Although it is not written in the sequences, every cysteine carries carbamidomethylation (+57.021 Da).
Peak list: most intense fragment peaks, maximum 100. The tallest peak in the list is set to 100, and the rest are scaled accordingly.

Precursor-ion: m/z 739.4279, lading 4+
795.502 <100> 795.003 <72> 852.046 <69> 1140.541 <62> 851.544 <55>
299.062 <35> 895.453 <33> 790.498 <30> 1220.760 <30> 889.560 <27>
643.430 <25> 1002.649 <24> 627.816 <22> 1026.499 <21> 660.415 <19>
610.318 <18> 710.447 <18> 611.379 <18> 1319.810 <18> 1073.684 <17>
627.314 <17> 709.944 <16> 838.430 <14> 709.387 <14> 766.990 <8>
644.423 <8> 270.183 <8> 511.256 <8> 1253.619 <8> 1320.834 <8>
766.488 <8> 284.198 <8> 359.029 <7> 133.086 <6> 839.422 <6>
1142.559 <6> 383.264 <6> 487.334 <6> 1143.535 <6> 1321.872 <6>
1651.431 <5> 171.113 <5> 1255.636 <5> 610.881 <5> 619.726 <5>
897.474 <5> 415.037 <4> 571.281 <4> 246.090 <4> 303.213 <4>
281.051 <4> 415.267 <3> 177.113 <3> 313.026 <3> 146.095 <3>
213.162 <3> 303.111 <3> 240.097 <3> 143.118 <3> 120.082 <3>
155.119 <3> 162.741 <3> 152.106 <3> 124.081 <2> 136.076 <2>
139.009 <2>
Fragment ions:
| m/z | ion |
|---|---|
| 303.213 | y2 |
| 487.334 | y4 |
| 643.430 | y6 |
| 790.498 | y7 |
| 889.560 | y8 |
| 1002.649 | y9 |
| 1073.684 | y10 |
| 1220.760 | y11 |
| 610.881 | y11++ |
| 1319.810 | y12 |
| 660.415 | y12++ |
| 709.944 | y13++ |
| 766.488 | y14++ |
| 795.003 | y15++ |
| 851.544 | y16++ |
| 610.318 | b6 |
| 709.387 | b7 |
| 838.430 | b8 |
| 895.453 | b9 |
| 1026.499 | b10 |
| 1140.541 | b11 |
| 1253.619 | b12 |
| 143.118 | internal LG-CO |
| 171.113 | internal LG |
| 213.162 | internal LV |
| 246.090 | internal MN |
| 270.183 | internal GLV |
| 284.198 | internal ILG |
| 303.111 | internal GMN |
| 383.264 | internal LGLV |
| 120.082 | F immonium |
| 710.447 | y13++ iso1 |
| 766.990 | y14++ iso1 |
| 795.502 | y15++ iso1 |
| 852.046 | y16++ iso1 |
Best hit: VPVGQEVEGMNILGLVVFAIVFGVALRK - firm, 98%
Precursor error: -0.1 ppm
Protein match: Neutral amino acid transporter B(0) (SLC1A5, Q15758)
Organism: Homo sapiens
Order not shown by the fragments: V1-E6, G23-V24, A25-L26, R27-K28

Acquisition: The biological material was derived from Homo sapiens. The protease used was trypsin. Fragmentation type: HCD.